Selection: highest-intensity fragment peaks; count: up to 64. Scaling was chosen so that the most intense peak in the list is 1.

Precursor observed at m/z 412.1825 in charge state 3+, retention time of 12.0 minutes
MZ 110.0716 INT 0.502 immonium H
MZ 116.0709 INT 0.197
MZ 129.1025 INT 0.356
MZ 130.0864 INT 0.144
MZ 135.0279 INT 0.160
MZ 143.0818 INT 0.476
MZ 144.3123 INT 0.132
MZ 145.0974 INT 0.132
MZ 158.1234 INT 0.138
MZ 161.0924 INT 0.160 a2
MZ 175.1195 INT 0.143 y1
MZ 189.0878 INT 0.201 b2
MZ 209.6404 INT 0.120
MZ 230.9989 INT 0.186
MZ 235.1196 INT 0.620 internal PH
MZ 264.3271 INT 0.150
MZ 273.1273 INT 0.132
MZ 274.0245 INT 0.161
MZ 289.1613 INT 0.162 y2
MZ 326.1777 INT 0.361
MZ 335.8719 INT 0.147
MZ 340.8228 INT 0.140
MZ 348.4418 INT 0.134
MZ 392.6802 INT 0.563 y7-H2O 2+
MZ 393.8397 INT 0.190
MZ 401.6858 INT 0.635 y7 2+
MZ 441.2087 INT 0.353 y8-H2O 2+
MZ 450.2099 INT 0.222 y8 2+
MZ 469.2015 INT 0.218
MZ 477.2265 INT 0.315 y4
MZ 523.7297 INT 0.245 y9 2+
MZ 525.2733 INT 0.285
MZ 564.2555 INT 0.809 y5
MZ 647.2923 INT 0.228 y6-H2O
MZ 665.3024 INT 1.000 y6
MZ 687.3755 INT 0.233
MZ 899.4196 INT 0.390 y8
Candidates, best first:
  STM(ox)PHTSGMNR (secure, 99%)
Mods: oxidation on M3
Formula: C47H79N17O18S2
Matched intensity: 61%
Protein match: Forkhead box protein O1 (FOXO1, Q12778)
Neutral mass: 1233.526 Da

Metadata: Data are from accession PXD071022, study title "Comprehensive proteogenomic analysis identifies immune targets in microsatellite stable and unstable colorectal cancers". Organism: Homo sapiens. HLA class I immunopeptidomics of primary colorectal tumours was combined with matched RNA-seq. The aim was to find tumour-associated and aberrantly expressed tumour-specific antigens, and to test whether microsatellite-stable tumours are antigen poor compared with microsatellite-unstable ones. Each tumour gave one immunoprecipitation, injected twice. Experimental condition: material: primary tumor tissue (colon); clinical group: gastrointestinal stromal tumor; extract: HLA class I peptides (W6/32 immunoprecipitation). The peptides were measured without protease digestion. Acquisition instrument: Orbitrap Ascend.